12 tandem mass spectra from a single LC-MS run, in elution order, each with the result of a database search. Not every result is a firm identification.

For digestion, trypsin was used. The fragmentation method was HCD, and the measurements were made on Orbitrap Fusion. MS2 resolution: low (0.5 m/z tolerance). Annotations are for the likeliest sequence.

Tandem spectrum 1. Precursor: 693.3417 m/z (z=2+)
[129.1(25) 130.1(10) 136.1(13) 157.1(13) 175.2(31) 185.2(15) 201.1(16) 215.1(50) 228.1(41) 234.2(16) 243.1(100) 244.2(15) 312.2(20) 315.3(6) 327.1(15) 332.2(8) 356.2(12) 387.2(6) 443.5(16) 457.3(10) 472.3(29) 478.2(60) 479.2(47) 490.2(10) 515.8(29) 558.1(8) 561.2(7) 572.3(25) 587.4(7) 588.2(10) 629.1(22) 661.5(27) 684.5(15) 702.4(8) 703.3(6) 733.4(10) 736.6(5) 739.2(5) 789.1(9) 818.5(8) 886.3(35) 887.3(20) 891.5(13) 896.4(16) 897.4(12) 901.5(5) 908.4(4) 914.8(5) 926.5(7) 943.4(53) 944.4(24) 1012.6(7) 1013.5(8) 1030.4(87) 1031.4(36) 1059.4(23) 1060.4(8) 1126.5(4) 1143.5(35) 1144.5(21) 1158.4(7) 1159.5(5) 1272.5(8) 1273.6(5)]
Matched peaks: y_1-H2O 157.1, y_1 175.2, a_2 215.1, b_2 243.1, y_2 312.2, b_3 356.2, y_8++ or a_5 472.3, y_9++ 515.8, y_10++ 572.3, y_4 588.2, p-H2O++ 684.5, y_5 702.4, y_7 886.3, y_7 isotope 887.3, y_8-NH3 926.5, y_8 943.4, y_8 isotope 944.4, y_9-H2O 1012.6, y_9-NH3 1013.5, y_9 1030.4, y_9 isotope 1031.4, y_10-NH3 1126.5, y_10 1143.5, y_10 isotope 1144.5, y_11 1272.5, y_11 isotope 1273.6
Interpretation: IEISGPSNFEHR
Chance of being right: 0.99
Close rivals: none found

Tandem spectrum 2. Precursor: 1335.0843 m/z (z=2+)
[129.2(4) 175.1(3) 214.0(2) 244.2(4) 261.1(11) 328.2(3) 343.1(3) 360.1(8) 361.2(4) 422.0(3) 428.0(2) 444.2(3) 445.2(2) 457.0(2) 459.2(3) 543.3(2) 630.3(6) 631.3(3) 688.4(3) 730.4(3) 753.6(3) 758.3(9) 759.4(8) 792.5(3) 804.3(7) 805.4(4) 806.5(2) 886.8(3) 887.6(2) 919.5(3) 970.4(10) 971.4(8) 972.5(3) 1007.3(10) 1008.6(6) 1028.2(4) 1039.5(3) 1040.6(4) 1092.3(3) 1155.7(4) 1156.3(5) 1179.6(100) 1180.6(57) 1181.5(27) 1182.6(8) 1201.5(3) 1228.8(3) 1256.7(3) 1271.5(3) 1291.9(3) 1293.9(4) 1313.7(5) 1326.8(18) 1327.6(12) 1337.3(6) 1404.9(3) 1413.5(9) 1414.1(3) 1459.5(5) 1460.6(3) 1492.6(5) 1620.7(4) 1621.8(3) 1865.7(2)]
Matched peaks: y_2 261.1, y_3-NH3 343.1, y_3 360.1, b_4 444.2, y_4 459.2, b_6 758.3, y_8 804.3, y_8 isotope 805.4, y_9 919.5, b_8 970.4, b_8 isotope 971.4, p-NH3++ 1326.8, b_15 1865.7
Interpretation: ASERWQPDTEEEYEDSSGNVVNK
Chance of being right: 0.90
Close rivals: none found

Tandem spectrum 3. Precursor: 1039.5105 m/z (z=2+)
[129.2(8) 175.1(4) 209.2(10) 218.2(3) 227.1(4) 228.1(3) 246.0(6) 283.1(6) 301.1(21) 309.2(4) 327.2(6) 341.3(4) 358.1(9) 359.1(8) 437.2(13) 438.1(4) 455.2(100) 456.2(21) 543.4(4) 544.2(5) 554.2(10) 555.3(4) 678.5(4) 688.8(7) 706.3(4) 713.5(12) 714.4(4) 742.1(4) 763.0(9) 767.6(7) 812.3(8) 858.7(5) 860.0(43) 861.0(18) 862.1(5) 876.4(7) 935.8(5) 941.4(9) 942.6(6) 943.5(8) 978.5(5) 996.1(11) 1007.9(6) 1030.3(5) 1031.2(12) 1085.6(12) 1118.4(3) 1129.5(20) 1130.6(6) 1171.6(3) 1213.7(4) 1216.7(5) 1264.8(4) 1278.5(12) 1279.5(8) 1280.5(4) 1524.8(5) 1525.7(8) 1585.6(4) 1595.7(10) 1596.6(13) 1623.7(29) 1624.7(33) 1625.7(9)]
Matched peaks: y_1-H2O 129.2, b_2 209.2, y_3-H2O 283.1, y_3 301.1, y_4 358.1, y_5-H2O 437.2, y_5 455.2, y_5 isotope 456.2, b_5 544.2, y_6 554.2, y_6 isotope 555.3, b_12++ 713.5, b_13++ 763.0, b_14++ 812.3, b_11 1278.5, b_11 isotope 1279.5, b_13 1524.8, a_14 1595.7, b_14 1623.7, b_14 isotope 1624.7
Interpretation: HAYGDQYRATDFVVPGPGK
Chance of being right: 0.90
Close rivals: none found

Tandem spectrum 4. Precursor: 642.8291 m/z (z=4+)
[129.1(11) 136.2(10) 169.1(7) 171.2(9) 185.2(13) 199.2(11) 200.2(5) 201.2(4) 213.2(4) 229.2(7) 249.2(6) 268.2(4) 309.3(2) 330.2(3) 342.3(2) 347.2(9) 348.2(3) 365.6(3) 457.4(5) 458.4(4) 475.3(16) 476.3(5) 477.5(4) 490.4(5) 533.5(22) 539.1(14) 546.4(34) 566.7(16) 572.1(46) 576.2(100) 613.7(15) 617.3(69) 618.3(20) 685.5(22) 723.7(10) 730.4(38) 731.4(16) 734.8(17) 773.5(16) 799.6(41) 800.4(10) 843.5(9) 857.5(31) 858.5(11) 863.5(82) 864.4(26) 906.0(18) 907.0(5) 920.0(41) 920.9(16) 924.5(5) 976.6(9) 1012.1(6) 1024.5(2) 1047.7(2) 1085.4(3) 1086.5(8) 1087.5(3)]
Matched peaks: y_6++ 309.3, y_3-NH3 330.2, y_3 347.2, y_4 475.3, y_4 isotope 476.3, b_13+++ 533.5, y_5 546.4, b_14+++ 576.2, b_15+++ 613.7, y_6 617.3, y_6 isotope 618.3, b_11++ 685.5, y_7 730.4, y_7 isotope 731.4, b_12++ 734.8, b_13++ 799.6, y_8 843.5, b_14++ 863.5, b_15++ 920.0, b_16++ 976.6, b_17++ 1012.1, b_18++ 1047.7, b_9-H2O 1085.4, b_9-NH3 1086.5, b_9-NH3 isotope 1087.5
Interpretation: TMQRDDVTREHVEQILAAQATR
Chance of being right: 0.90
Close rivals: none found

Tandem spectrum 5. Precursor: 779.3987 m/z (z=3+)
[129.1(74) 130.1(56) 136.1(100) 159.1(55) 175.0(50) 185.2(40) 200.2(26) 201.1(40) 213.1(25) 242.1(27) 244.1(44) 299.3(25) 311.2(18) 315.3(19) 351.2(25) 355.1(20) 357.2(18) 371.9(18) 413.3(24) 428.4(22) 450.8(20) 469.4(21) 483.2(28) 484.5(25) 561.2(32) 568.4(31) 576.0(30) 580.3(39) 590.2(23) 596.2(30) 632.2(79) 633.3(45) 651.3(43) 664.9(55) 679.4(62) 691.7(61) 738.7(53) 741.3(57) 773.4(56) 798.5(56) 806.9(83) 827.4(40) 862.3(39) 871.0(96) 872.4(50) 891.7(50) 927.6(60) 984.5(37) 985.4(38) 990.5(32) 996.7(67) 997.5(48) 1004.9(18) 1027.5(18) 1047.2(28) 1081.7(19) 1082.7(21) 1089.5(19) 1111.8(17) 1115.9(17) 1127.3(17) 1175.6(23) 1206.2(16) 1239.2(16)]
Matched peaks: y_1 175.0, b_3++ 185.2, b_4++ 242.1, b_3-H2O 351.2, b_4 483.2, b_5 596.2, y_11++ 664.9, y_12++ 738.7, p-H2O+++ 773.4, y_13++ 806.9, y_14++ 871.0, y_15++ 927.6, y_16++ 984.5, b_8-H2O 990.5, b_18++ 1081.7
Interpretation: [-17.0265]-QKENIQHFQAEEEANLLRR
Chance of being right: 0.99
Close rivals: none found

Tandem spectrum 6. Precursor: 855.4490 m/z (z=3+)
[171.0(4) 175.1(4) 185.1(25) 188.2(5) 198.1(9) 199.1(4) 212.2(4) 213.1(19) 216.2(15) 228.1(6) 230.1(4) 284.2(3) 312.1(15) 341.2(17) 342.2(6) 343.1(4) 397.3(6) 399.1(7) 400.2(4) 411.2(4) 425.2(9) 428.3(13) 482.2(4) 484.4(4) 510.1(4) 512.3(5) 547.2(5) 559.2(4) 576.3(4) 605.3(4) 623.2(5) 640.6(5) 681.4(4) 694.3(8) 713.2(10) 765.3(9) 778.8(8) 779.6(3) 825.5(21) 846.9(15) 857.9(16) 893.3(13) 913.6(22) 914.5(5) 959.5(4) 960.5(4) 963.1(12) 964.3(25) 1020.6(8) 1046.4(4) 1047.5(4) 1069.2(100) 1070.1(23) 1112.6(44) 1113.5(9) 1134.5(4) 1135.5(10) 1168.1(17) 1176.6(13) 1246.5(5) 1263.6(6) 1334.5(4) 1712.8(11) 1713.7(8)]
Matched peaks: a_2 185.1, b_2 213.1, b_3 341.2, b_4-NH3 411.2, b_4 428.3, b_6-NH3 623.2, y_23+++ 713.2, y_20++ 913.6, y_21++ 963.1, y_23++ 1069.2, y_24++ 1112.6, b_11 1135.5, y_25++ 1176.6, b_13-NH3 1334.5, y_19 1712.8, y_19 isotope 1713.7
Interpretation: IVQSPDVIPADSEAGRAALAAGGEAAK
Chance of being right: 0.90
Close rivals: none found

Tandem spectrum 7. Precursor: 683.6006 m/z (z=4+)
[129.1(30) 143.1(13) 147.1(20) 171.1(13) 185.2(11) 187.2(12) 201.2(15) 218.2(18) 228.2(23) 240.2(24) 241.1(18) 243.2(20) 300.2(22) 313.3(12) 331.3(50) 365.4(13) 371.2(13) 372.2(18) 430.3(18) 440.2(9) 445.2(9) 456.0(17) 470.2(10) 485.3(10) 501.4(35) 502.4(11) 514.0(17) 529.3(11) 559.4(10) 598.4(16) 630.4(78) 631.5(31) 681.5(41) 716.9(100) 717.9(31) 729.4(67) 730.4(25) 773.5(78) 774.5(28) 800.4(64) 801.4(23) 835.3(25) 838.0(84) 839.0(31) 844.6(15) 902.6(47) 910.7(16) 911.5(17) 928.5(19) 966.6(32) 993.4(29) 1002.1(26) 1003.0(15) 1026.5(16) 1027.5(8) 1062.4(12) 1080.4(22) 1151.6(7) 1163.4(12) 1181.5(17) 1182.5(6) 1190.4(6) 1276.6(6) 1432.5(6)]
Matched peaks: y_1-H2O 129.1, y_1 147.1, y_2-NH3 201.2, y_2 218.2, b_2 243.2, y_3-H2O 313.3, y_3 331.3, y_7++ 365.4, b_3 372.2, y_4 430.3, b_4 485.3, y_5 501.4, y_5 isotope 502.4, y_10++ 529.3, y_6 630.4, y_6 isotope 631.5, b_11++ 681.5, b_12++ 716.9, y_7 729.4, y_7 isotope 730.4, b_13++ 773.5, y_8 800.4, y_8 isotope 801.4, b_14++ 838.0, b_15++ 902.6, y_9-NH3 911.5, y_9 928.5, b_16++ 966.6, b_17++ 1002.1, b_20++ 1151.6, b_12 1432.5
Interpretation: NKELM[+15.9949]DNMRNVALEEQAVEAVLAK
Chance of being right: 0.70
Close rivals: NKELMDNM[+15.9949]RNVALEEQAVEAVLAK, probability 0.30

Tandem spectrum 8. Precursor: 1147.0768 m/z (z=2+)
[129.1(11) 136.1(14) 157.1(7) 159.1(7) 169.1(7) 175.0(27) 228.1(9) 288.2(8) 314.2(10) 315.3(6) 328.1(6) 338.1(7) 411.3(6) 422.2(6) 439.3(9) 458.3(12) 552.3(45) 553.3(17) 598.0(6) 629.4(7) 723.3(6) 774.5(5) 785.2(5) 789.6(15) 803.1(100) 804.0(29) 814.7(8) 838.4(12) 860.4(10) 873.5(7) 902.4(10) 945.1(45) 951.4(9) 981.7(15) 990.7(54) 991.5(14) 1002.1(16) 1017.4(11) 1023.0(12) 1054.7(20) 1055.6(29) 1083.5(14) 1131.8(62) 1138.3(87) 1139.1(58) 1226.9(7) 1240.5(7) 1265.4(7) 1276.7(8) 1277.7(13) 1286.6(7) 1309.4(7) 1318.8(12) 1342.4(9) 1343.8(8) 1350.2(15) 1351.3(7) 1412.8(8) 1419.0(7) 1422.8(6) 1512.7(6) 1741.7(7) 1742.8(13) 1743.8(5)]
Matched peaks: Y immonium 136.1, y_1 175.0, b_3 314.2, y_2 338.1, y_3-NH3 422.2, y_3 439.3, y_4 552.3, y_4 isotope 553.3, y_13++ 774.5, y_14++ 803.1, y_7 838.4, y_15++ 860.4, b_8 902.4, y_8 951.4, y_17-H2O++ 981.7, y_17++ 990.7, b_9 1017.4, p-H2O++ 1138.3, y_11 1276.7, b_12 1342.4, b_14 1512.7, b_16 1741.7
Interpretation: SPEYPDGRDIIVIGNDITYR
Chance of being right: 0.99
Close rivals: none found

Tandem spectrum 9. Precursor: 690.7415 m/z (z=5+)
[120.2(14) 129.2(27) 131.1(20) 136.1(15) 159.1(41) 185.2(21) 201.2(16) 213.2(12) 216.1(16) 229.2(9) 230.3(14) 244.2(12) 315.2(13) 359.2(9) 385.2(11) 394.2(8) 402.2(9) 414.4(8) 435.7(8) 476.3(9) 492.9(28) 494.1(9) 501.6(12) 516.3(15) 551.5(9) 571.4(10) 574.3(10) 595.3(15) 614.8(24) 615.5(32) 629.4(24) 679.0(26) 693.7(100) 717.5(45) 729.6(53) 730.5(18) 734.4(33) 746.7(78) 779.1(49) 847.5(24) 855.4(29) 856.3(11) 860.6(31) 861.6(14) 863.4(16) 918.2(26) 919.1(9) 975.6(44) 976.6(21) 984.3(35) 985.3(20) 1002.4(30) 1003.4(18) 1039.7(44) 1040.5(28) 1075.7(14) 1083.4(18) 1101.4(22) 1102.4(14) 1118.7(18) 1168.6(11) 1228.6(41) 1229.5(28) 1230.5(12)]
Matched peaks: F immonium 120.2, Y immonium 136.1, W immonium 159.1, y_2-NH3 229.2, y_3-H2O 359.2, y_4 476.3, y_8++ or b_8-H2O++ 492.9, b_8++ 501.6, b_9++ 551.5, y_10++ 614.8, y_11++ 679.0, y_18+++ 693.7, y_12++ 729.6, y_6 734.4, y_13++ 779.1, y_7 847.5, b_7-H2O 855.4, b_7-H2O isotope 856.3, y_14++ 860.6, y_15++ 918.2, y_16++ 975.6, y_8 984.3, y_8 isotope 985.3, b_8 1002.4, b_8 isotope 1003.4, y_18++ 1039.7, b_9-H2O 1083.4, b_9 1101.4, b_9 isotope 1102.4, y_20++ 1118.7, y_10 1228.6, y_10 isotope 1229.5
Interpretation: ESWQDKVEVLSAGADDYVTKPFHIEEVMAR
Chance of being right: 0.99
Close rivals: none found

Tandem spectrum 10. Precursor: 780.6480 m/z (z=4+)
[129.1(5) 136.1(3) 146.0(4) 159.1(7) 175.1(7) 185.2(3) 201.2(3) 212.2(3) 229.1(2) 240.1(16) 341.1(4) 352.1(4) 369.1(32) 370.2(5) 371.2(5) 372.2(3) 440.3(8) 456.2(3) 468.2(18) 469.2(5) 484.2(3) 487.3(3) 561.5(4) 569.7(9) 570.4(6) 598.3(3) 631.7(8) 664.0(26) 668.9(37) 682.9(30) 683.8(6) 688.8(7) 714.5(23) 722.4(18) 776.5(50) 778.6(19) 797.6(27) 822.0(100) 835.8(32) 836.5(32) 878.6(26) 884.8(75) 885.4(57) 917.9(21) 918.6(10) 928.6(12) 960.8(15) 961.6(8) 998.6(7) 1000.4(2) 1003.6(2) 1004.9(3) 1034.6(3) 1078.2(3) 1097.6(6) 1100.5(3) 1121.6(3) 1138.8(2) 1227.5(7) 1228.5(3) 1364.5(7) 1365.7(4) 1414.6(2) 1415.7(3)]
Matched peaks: y_1 175.1, a_2 212.2, b_2 240.1, a_3 341.1, b_3-NH3 352.1, b_3 369.1, b_3 isotope 370.2, a_4 440.3, b_4 468.2, y_4 487.3, y_10++ 569.7, y_17+++ 631.7, y_12++ 664.0, b_11++ 682.9, y_13++ 714.5, y_19+++ 722.4, p-H2O++++ 776.5, y_14++ 778.6, y_21+++ 797.6, y_15++ 822.0, b_22+++ or y_22+++ 835.8, y_16++ or b_23+++ 878.6, y_23+++ 884.8, y_24+++ 917.9, a_8 928.6, y_25+++ 960.8, y_26+++ 1003.6, y_10-NH3 1121.6, b_10 1227.5, b_10 isotope 1228.5, b_11 1364.5, b_11 isotope 1365.7
Interpretation: [-17.0265]-QQEVFDLIRDHISQTGMPPTRAEIAQR
Chance of being right: 0.99
Close rivals: none found

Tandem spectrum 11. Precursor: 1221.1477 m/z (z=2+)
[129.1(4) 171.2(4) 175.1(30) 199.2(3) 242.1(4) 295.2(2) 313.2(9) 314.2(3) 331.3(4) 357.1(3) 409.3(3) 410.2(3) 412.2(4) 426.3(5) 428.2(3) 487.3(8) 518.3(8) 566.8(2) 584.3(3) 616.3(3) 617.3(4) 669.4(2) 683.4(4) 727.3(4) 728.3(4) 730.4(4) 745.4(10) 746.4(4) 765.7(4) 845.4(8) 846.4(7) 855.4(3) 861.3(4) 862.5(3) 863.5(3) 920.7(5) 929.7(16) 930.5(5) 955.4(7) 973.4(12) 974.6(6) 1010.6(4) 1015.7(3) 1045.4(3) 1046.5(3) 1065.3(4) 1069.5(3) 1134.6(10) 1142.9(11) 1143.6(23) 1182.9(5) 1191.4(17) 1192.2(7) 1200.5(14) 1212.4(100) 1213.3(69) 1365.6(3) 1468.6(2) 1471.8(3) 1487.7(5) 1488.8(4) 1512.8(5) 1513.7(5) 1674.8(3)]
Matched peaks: a_2 171.2, y_1 175.1, b_2 199.2, b_3-H2O 295.2, b_3 313.2, y_2 331.3, b_4 412.2, y_3 487.3, b_6 584.3, y_4 616.3, b_7 683.4, y_5-H2O 727.3, y_5-NH3 728.3, y_5 745.4, y_5 isotope 746.4, y_15++ 929.7, y_7-H2O 955.4, y_7 973.4, y_7 isotope 974.6, b_10 1010.6, y_17++ 1015.7, p-H2O++ 1212.4, b_14 1468.6, y_12-H2O 1512.8, y_12-NH3 1513.7
Interpretation: VVNVGDVVEVMVLDIDEERRR
Chance of being right: 0.99
Close rivals: none found

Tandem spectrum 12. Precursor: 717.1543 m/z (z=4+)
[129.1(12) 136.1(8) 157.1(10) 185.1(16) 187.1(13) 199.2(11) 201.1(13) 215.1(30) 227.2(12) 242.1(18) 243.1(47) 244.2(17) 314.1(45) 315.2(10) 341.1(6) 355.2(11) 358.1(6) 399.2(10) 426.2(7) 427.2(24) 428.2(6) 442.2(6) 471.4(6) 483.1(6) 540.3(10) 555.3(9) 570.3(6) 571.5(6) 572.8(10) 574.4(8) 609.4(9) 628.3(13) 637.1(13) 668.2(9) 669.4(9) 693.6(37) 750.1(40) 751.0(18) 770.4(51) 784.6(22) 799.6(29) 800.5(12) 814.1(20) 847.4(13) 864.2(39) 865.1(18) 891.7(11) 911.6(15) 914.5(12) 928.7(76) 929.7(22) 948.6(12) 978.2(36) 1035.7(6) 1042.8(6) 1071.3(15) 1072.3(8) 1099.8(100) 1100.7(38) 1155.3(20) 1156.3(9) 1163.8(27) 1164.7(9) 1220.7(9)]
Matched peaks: y_1-H2O 129.1, a_2 215.1, b_2 243.1, b_3 314.1, a_4 399.2, b_4 427.2, b_4 isotope 428.2, b_5 540.3, y_10++ 572.8, y_5 574.4, y_11++ 637.1, y_12++ 693.6, y_13++ 750.1, y_14++ 799.6, y_22+++ 814.1, y_15++ 864.2, b_9 911.6, y_16++ 928.7, y_17++ 978.2, y_18++ 1042.8, y_19++ 1071.3, y_20++ 1099.8, y_21++ 1163.8, y_22++ 1220.7
Interpretation: LEALLQGGEVEEVILQAEKELSLARK
Chance of being right: 0.99
Close rivals: none found